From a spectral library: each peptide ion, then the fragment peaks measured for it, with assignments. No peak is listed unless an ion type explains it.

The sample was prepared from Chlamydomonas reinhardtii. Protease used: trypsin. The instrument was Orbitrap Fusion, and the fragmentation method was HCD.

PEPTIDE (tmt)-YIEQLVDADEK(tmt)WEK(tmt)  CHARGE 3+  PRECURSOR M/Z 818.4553
230.170[100] (cleaved tag),
376.276[56] (y1),
393.233[40] (b1),
505.315[20] (y2),
506.317[31] (b2),
524.832[26] (y4 2+),
589.353[60] (y5 2+),
635.357[27] (b3),
682.384[83] (y7 2+),
691.390[19] (y3),
739.901[15] (y8 2+),
763.421[43] (b4),
789.446[16] (y9 2+),
812.455[23] (parent-H2O 3+),
812.784[68] (parent-NH3 3+),
845.977[40] (y10 2+),
876.495[32] (b5),
881.970[16] (b11 2+),
910.008[14] (y11 2+),
910.506[20] (y11 2+ isotope),
974.527[30] (y12 2+),
1031.068[25] (y13 2+),
1031.565[45] (y13 2+ isotope),
1039.555[25] (b13 2+),
1090.606[59] (b7),
1276.668[45] (b9),
1405.703[15] (b10)
How sure: 0.99

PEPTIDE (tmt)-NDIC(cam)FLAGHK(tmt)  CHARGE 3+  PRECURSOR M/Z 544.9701
110.071[15] (immonium H),
120.081[60] (immonium F),
133.043[23] (immonium C(cam)),
195.089[4] (internal-GH),
230.171[27] (cleaved tag),
257.171[40] (y2 2+),
285.682[33] (y3 2+),
376.276[80] (y1),
377.742[6] (y5 2+),
459.241[35] (b2),
513.336[35] (y2),
538.970[6] (parent-H2O 3+),
570.357[90] (y3),
572.325[56] (b3),
641.399[97] (y4),
704.360[8] (a4),
732.356[100] (b4),
754.480[22] (y5),
851.432[18] (a5),
879.425[98] (b5),
901.551[8] (y6),
964.519[7] (a6),
992.509[24] (b6),
1061.578[4] (y7),
1063.546[15] (b7),
1120.567[16] (b8)
How sure: 0.99

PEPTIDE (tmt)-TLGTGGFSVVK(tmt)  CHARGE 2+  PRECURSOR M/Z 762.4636
120.080[5] (immonium F),
230.171[93] (cleaved tag),
303.224[16] (a1),
331.218[67] (b1),
376.276[100] (y1),
416.308[14] (a2),
426.291[6] (b2-H2O),
444.303[50] (b2),
473.330[17] (a3),
475.346[55] (y2),
501.324[29] (b3),
574.414[22] (y3),
602.373[31] (b4),
659.393[19] (b5),
661.446[38] (y4),
716.414[21] (b6),
753.461[87] (parent-H2O 2+),
808.513[15] (y5),
863.489[30] (b7),
865.535[22] (y6),
922.557[55] (y7),
932.511[8] (b8-H2O),
950.519[42] (b8),
1021.595[12] (a9),
1023.609[29] (y8),
1031.575[18] (b9-H2O),
1049.586[52] (b9),
1080.627[77] (y9),
1148.655[53] (b10),
1193.713[54] (y10)
How sure: 0.99

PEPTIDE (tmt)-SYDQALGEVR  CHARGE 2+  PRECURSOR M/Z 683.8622
112.087[4] (immonium R-NH3),
136.075[5] (immonium Y),
158.093[10] (y1-NH3),
175.119[53] (y1),
187.071[5] (internal-GE),
230.170[48] (cleaved tag),
257.161[17] (y2-NH3),
274.188[98] (y2),
289.208[8] (a1),
317.202[20] (b1),
443.225[8] (y4-NH3),
460.252[11] (y4),
480.262[10] (b2),
556.307[4] (y5-NH3),
573.340[8] (y5),
595.293[94] (b3),
644.374[14] (y6),
674.859[31] (parent-H2O 2+),
723.353[38] (b4),
754.422[8] (y7-H2O),
755.401[13] (y7-NH3),
766.392[13] (a5),
772.433[100] (y7),
794.390[69] (b5),
879.474[7] (a6),
887.461[19] (y8),
907.476[37] (b6),
964.492[33] (b7),
1050.523[31] (y9),
1065.543[20] (a8),
1076.502[5] (b8-NH3),
1093.538[94] (b8)
How sure: 0.99